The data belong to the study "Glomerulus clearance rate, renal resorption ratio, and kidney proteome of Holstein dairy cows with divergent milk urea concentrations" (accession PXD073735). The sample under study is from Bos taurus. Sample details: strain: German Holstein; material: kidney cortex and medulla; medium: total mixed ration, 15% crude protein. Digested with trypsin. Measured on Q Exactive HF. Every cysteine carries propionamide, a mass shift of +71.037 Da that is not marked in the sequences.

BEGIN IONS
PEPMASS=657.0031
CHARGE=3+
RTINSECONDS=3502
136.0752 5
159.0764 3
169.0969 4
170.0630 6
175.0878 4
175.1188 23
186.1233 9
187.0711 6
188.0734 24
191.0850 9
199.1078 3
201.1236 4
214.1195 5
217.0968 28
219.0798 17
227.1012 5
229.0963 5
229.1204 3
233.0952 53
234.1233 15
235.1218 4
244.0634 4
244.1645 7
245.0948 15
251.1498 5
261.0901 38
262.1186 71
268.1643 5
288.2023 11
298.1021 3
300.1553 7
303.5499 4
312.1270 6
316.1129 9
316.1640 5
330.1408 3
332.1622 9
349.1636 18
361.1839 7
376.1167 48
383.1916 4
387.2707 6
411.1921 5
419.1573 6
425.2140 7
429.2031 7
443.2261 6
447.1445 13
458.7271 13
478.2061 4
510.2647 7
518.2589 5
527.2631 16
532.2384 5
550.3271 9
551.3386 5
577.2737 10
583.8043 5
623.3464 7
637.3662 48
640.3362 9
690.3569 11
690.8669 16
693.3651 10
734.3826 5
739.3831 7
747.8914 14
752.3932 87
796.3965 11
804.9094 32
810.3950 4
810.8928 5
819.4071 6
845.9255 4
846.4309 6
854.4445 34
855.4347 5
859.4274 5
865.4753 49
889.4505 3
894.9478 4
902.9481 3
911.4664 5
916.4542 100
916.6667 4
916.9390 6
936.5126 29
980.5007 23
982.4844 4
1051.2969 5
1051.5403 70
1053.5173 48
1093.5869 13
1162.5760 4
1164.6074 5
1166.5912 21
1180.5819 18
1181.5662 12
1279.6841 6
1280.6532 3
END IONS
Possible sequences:
  FNVNNTILHPEIVECR (confidence 0.99)
Mods: only the fixed ones | Molecular formula: C86H137N25O26S | Monoisotopic mass: 1967.9887 Da | Mass error: -0.6 ppm | Backbone bonds with an ion: 15 of 15 | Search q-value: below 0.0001 | Protein: Xaa-Pro dipeptidase (PEPD, A0AAA9U062) | Protein's organism: Bos taurus | Stretches of unproven order: none
Labelled peaks:
- 916.4542: y7+
- 262.1186: b2+
- 1053.5173: y8+
- 854.4445: y14++
- 804.9094: y13++
- 175.1188: y1+
- 1166.5912: y9+
- 349.1636: y2+
- 690.8669: y11++
- 527.2631: y8++
- 245.0948: b2-NH3+
- 234.1233: a2+
- 747.8914: y12++
- 458.7271: y7++
- 796.3965: y13-NH3++
- 690.3569: y5+
- 577.2737: y4+
- 640.3362: b11++
- 739.3831: y12-NH3++
- 361.1839: b3+
- 443.2261: internal NNTI
- 846.4309: y14-NH3++ 13C
- 312.1270: internal NNT-H2O
- 819.4071: y6+
- 1279.6841: y10+
- 911.4664: y15++
- 583.8043: y9++
- 518.2589: y8-H2O++
- 478.2061: y3+
- 175.0878: y2++
- 845.9255: y14-NH3++
- 902.9481: y15-NH3++
- 330.1408: internal NNT
Likely co-fragmented peptide: MEDALDSYVIR/2 at m/z 656.32, with b2+ 261.0901, y2+ 288.2023, b3+ 376.1167, y3+ 387.2707, y5+ 637.3662, y6+ 752.3932, y7+ 865.4753, y8+ 936.5126, y9+ 1051.5403, y10+ 1180.5819